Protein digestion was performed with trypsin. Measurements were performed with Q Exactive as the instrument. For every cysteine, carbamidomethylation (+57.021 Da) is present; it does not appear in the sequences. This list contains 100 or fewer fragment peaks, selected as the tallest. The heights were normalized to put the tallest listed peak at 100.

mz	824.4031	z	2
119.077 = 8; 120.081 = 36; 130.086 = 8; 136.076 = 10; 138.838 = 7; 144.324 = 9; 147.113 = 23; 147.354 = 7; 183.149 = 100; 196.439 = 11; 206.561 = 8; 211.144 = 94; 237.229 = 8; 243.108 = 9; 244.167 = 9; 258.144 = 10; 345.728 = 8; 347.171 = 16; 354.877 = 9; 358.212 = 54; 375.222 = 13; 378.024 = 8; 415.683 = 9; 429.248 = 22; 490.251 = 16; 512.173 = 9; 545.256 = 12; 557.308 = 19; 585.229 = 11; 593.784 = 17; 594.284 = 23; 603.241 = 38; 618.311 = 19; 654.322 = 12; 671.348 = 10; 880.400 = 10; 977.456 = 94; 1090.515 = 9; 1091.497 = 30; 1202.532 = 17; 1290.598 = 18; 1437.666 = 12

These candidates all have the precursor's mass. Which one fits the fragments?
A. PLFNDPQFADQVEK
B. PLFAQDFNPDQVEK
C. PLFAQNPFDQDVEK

C, which is PLFAQNPFDQDVEK.

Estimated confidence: 0.99
Peak assignments: 147.113: y1 | 375.222: y3 | 490.251: y4 | 618.311: y5 | 880.400: y7 | 977.456: y8 | 1091.497: y9 | 1290.598: y11 | 1437.666: y12 | 211.144: b2 | 358.212: b3 | 429.248: b4 | 557.308: b5 | 671.348: b6 | 130.086: y1-NH3 | 258.144: y2-H2O | 1202.532: y10-NH3 | 654.322: b6-NH3 | 183.149: a2 | 243.108: internal QN | 347.171: internal FAQ | 603.241: internal PFDQD | 120.081: immonium F